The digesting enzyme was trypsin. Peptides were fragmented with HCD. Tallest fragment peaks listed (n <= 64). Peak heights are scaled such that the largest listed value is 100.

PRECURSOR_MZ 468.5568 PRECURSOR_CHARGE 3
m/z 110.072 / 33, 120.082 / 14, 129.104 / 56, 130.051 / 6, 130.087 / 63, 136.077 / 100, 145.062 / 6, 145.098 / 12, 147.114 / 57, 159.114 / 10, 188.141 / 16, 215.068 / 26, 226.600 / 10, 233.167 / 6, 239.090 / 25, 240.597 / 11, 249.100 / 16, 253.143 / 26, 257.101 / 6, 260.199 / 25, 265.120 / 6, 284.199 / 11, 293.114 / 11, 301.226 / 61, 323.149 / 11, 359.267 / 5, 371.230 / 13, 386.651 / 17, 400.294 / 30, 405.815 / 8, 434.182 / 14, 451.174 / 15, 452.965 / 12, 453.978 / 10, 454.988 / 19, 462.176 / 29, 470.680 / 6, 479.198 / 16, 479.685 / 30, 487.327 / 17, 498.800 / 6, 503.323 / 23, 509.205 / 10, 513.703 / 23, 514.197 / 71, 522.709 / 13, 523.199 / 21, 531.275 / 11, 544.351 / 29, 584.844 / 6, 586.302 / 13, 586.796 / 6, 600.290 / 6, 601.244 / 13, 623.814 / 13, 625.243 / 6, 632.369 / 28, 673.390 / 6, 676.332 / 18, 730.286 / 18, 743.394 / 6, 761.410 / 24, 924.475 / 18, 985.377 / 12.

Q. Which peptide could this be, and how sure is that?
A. [Acetyl]-DGQHYEEGSVIK - very strong, 99%

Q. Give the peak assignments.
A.
m/z 136.077: immonium Y
m/z 514.197: b9-18^2
m/z 130.087: y1-17
m/z 147.114: y1
m/z 129.104: y1-18
m/z 110.072: immonium H
m/z 479.685: b8^2
m/z 462.176: b4-18
m/z 632.369: y6
m/z 215.068: b2
m/z 260.199: y2
m/z 761.410: y7
m/z 503.323: y5
m/z 523.199: b9^2
m/z 924.475: y8
m/z 386.651: b6^2
m/z 451.174: b7^2
m/z 623.814: y11^2
m/z 586.302: y10-18^2
m/z 240.597: b4^2
m/z 293.114: internal-YE
m/z 531.275: y9^2
m/z 323.149: internal-GQH
m/z 130.051: a1
m/z 265.120: internal-YE-28
m/z 743.394: y7-18
m/z 145.062: internal-GS
m/z 470.680: b8-18^2
m/z 625.243: b5-18
m/z 359.267: y3